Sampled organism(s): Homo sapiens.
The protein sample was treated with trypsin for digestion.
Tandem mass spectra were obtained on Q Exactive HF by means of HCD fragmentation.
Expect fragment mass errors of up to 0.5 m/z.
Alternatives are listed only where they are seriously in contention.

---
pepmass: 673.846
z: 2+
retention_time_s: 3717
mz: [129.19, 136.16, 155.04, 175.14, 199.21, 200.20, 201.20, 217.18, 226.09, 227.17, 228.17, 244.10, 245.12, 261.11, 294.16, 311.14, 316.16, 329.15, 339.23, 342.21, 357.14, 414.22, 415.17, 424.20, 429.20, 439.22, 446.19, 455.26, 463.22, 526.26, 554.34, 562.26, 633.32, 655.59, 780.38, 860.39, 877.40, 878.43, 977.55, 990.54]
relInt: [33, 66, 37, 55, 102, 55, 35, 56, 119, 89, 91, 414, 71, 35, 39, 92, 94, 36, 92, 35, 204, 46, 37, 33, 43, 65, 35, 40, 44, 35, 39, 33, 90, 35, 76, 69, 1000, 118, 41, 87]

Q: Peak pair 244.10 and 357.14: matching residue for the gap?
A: For a gap of 113.04, the match is leucine or isoleucine (L/I), with residue mass 113.08.

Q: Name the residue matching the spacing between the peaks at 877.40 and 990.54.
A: Observed difference: 113.14. Matching residue: leucine or isoleucine (L/I). Residue mass: 113.08.

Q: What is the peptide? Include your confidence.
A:
1. ENLLPFAVQC[+57.0215]R (prob. 99%)

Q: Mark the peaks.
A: 175.14 -> y1 +R, 463.22 -> y3 +QC[+57.0215], 562.26 -> y4 +V, 633.32 -> y5 +A, 780.38 -> y6 +F, 877.40 -> y7 +P, 439.22 -> y7^2, 990.54 -> y8 +L, 244.10 -> b2 +EN, 357.14 -> b3 +L, 446.19 -> y3-17, 860.39 -> y7-17, 226.09 -> b2-18, 339.23 -> b3-18, 329.15 -> a3, 878.43 -> y7 13C

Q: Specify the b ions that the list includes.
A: b2 and b3.

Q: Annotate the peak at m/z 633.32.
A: At m/z 633.32 the ion is y5, which denotes the last 5 residues (AVQCR), charge 1+.